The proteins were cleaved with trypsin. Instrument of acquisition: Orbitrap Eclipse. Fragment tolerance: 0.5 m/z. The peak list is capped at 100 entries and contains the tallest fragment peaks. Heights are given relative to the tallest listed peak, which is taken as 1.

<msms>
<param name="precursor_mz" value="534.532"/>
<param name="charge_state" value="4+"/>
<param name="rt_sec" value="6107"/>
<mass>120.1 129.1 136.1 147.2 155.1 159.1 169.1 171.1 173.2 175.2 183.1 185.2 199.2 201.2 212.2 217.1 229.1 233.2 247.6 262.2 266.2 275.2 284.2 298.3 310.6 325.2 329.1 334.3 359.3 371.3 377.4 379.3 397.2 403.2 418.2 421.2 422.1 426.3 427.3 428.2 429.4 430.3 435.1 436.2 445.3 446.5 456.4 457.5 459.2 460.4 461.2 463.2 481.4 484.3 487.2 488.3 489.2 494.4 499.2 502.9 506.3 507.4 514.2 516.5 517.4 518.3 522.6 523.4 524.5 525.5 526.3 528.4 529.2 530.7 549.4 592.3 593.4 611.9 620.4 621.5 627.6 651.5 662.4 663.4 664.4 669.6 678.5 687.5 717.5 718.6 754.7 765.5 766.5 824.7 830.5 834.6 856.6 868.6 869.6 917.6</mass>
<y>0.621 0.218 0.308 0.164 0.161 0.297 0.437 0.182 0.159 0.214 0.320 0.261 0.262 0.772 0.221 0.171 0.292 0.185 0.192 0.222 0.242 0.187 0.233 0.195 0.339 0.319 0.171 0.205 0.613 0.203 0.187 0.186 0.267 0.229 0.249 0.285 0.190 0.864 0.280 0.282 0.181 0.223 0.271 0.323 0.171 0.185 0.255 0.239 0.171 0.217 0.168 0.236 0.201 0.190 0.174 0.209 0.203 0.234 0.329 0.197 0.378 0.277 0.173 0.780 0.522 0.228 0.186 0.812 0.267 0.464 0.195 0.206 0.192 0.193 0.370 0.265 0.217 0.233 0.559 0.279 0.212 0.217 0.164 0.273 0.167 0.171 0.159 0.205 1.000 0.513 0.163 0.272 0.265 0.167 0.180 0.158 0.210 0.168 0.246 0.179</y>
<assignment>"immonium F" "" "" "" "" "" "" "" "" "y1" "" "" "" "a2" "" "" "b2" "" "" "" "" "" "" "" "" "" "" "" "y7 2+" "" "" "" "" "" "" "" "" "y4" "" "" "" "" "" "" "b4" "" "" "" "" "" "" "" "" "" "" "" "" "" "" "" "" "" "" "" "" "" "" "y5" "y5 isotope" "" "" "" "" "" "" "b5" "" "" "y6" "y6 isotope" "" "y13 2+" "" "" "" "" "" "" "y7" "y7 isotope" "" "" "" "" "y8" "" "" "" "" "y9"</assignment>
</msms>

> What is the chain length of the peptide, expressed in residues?
A total of 20 residues.

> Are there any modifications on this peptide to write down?
Nope.

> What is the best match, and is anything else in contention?
DLSEFLESTPVSLPPPPGPR 0.99

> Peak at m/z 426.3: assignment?
m/z 426.3: y4, the last 4 residues (PGPR), charge 1+.

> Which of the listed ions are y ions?
y1, y4, y5, y6, y7, y8, y9 and y13.

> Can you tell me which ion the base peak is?
Ion y7 is the peak at m/z 717.5: the last 7 residues (PPPPGPR), charge 1+.

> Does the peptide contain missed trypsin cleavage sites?
The peptide contains none.